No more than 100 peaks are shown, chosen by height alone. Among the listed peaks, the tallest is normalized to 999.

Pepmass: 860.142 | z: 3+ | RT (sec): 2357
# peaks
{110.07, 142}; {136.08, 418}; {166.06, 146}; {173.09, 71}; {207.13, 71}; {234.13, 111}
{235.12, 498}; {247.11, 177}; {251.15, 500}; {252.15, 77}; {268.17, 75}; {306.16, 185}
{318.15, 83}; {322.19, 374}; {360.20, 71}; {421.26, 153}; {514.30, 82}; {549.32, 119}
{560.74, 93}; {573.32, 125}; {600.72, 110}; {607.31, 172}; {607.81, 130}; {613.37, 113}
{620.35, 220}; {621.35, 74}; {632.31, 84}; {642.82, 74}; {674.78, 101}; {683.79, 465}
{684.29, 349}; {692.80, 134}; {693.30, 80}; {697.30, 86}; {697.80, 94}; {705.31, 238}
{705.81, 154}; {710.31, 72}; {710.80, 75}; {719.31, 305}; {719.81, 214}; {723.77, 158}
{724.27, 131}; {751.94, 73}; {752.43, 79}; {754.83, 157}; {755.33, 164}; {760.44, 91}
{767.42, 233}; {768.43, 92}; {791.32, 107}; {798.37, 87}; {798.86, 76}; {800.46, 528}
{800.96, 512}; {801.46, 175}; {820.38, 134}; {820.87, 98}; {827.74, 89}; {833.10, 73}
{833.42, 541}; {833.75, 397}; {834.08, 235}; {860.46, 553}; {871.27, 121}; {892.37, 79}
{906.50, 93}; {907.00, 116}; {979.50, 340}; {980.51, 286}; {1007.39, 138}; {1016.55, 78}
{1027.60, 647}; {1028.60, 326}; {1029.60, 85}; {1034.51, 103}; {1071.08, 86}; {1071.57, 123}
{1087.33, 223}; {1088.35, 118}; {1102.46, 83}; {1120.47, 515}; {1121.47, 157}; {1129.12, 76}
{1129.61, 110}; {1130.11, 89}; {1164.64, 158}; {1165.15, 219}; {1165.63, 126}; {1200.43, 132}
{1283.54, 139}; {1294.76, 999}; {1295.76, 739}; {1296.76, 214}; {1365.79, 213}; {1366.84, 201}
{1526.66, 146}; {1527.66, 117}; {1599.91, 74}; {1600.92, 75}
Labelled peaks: 613.37 [y5+], 760.44 [y6+], 1027.60 [y9+], 514.30 [y9++], 1294.76 [y12+], 1365.79 [y13+], 751.94 [y14++], 1599.91 [y15+], 800.46 [y15++], 906.50 [y17++], 1129.12 [y21++], 1164.64 [y22++], 251.15 [b2+], 322.19 [b3+], 421.26 [b4+], 549.32 [b5+], 620.35 [b6+], 767.42 [b7+], 979.50 [b9+], 607.31 [b11++], 1071.08 [y20-NH3++], 268.17 [int. PGL], 306.16 [int. PHA], 573.32 [int. PHAPGL], 110.07 [Imm-H], 252.15 [b2+ isotope], 607.81 [b11++ isotope], 768.43 [b7+ isotope], 800.96 [y15++ isotope], 801.46 [y15++ 2nd isotope], 907.00 [y17++ isotope], 980.51 [b9+ isotope], 1028.60 [y9+ isotope], 1029.60 [y9+ 2nd isotope], 1129.61 [y21++ isotope], 1130.11 [y21++ 2nd isotope], 1165.15 [y22++ isotope], 1295.76 [y12+ isotope], 1296.76 [y12+ 2nd isotope], 1600.92 [y15+ isotope]
Proposed sequence: LHAVQAFPDPHAPGLPGLFPVLER
Assignment confidence: secure
Modifications: none
Calculated monoisotopic mass: 2577.3856 Da
Matched intensity: 47%
Cleavages seen: 13 of 23
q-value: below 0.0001
Protein match: Cardiolipin synthase (cls, A0A4P6HL53)
Location: 77-100
Precursor neutral mass: 2577.404 Da

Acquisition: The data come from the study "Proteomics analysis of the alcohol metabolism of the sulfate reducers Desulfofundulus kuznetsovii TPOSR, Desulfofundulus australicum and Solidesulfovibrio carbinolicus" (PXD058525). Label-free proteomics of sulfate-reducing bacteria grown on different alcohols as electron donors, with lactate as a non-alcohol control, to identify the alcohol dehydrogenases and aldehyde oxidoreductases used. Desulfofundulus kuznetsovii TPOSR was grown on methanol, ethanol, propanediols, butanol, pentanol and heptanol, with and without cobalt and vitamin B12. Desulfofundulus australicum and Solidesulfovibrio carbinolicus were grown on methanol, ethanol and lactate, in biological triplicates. Mid-exponential cells pelleted, sonicated, reduced (DTT), urea-denatured, acrylamide-alkylated, protein aggregation capture on magnetic beads, on-bead trypsin digestion, C8 cleanup; label-free nLC-MS/MS on Orbitrap Exploris 480. Sample details: material: cells; genotype: wild type; treatment: electron donor: methanol; dose: 20 mM; medium: sulfate basal medium with cobalt and vitamin B12; time: mid-exponential phase. Enzymatic digestion was performed using trypsin. How were the spectra acquired? On Orbitrap Exploris 480, using HCD.